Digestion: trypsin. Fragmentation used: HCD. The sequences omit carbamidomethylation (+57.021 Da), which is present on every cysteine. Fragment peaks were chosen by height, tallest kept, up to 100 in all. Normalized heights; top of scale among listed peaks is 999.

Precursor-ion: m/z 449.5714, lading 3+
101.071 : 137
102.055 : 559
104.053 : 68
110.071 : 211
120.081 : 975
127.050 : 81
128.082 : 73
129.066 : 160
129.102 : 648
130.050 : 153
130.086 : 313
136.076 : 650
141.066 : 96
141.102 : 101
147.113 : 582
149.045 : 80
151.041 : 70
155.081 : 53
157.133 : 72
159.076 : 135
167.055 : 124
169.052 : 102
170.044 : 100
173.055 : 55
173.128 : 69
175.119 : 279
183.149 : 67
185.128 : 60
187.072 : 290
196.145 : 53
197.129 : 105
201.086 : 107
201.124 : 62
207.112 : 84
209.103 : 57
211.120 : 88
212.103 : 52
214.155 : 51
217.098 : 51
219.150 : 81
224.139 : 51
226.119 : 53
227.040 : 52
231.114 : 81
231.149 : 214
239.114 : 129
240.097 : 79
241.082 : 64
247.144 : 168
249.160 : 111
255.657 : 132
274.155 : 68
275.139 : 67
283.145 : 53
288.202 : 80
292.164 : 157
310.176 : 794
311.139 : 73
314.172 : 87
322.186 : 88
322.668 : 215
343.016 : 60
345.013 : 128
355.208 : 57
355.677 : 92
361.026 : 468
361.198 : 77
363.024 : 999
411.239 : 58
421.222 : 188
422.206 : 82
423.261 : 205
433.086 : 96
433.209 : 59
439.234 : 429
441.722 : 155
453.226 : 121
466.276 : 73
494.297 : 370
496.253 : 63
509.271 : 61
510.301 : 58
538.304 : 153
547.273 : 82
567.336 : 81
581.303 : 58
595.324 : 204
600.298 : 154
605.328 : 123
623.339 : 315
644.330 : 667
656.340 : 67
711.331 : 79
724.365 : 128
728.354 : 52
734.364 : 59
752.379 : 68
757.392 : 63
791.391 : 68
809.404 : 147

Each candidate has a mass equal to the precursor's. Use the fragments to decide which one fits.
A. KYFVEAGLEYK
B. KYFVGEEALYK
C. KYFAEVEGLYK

B
Series b and y, matched ions: 6 for A, 12 for B and 5 for C.

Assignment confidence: 99%
Fragment ions: y1 = 147.113 | y2 = 310.176 | y3 = 423.261 | y4 = 494.297 | y5 = 623.339 | y6 = 752.379 | y7 = 809.404 | b2 = 292.164 | b3 = 439.234 | b4 = 538.304 | b5 = 595.324 | b6 = 724.365 | y1-H2O = 129.102 | y1-NH3 = 130.086 | y5-H2O = 605.328 | y7-H2O = 791.391 | b2-H2O = 274.155 | b2-NH3 = 275.139 | b3-H2O = 421.222 | b3-NH3 = 422.206 | a3 = 411.239 | int(EAL) = 314.172 | int(FVGE) = 433.209 | imm. E = 102.055 | imm. F = 120.081 | imm. Y = 136.076